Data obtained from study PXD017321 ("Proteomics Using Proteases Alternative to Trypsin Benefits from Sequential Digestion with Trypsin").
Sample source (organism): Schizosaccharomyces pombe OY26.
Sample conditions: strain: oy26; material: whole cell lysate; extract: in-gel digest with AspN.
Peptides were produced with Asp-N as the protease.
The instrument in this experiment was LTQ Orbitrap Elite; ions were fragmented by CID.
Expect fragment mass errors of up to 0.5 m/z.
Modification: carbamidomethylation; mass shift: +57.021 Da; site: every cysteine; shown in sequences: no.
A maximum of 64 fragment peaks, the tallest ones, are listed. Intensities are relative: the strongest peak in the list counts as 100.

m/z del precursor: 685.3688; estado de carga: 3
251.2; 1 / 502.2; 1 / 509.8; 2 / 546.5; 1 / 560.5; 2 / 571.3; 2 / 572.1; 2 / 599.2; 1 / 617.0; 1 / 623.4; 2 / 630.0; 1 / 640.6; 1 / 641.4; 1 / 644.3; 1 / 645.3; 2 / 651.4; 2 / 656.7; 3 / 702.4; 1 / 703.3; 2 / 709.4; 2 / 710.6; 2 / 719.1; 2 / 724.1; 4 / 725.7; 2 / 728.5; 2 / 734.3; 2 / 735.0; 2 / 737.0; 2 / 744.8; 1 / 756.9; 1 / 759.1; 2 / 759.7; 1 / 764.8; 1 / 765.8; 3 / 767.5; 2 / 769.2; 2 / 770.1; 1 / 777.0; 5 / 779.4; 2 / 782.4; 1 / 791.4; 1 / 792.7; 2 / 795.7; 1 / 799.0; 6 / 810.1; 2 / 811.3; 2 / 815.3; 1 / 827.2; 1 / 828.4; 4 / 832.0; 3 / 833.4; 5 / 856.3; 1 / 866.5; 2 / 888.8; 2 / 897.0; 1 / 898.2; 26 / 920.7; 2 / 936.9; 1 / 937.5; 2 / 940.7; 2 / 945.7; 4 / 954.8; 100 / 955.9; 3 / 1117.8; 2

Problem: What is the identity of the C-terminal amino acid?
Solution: It is glutamine (Q).

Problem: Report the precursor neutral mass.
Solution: By the relation M = (m/z − 1.00728) × 3, M is 2053.085 Da.

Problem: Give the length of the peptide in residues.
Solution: It has 18 residues.

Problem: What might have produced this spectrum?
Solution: DYLGKTVQIVPHVTNEIQ
Certainty: confident, 99%

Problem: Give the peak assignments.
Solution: 703.3 is y6 | 832.0 is y15(2+) | 833.4 is b15(2+) | 898.2 is b16(2+) | 937.5 is y8 | 954.8 is b17(2+)

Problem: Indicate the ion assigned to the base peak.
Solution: The annotation at m/z 954.8 is b17(2+), which stands for the first 17 residues (DYLGKTVQIVPHVTNEI), charge 2+.

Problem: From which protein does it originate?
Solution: CTP synthase (ura7, O42644), residues 105 to 122.

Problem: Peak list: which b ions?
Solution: b15, b16 and b17.